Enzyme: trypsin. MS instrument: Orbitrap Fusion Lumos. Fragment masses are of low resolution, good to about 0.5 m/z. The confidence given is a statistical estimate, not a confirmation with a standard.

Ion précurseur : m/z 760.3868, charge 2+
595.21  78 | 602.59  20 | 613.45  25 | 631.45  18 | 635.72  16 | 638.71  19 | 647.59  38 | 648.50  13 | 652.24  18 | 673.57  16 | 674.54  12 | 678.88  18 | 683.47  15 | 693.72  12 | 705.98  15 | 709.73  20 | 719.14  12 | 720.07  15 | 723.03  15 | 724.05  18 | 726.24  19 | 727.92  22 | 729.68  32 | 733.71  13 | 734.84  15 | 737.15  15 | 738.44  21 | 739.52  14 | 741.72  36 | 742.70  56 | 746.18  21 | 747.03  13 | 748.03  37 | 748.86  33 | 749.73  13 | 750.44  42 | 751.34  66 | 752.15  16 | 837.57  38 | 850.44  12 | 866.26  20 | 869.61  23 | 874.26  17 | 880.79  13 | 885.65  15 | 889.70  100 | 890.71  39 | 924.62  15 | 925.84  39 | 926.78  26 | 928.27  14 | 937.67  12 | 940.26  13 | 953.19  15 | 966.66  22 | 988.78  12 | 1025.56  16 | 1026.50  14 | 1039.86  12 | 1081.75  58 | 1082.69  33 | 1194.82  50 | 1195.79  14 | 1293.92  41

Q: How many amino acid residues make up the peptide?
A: Residue count: 13.

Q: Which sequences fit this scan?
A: ILVLDESDEMLSR
Assignment confidence: near certain

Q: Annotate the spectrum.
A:
635.72 y5
750.44 y6
837.57 y7
966.66 y8
1081.75 y9
1194.82 y10
1293.92 y11
647.59 y11^2
683.47 b6
885.65 b8
751.34 parent-H2O^2
1082.69 y9 iso1
1195.79 y10 iso1

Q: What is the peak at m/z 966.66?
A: m/z 966.66, ion y8, the last 8 residues (ESDEMLSR), charge 1+.

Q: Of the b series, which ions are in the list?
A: b6 and b8.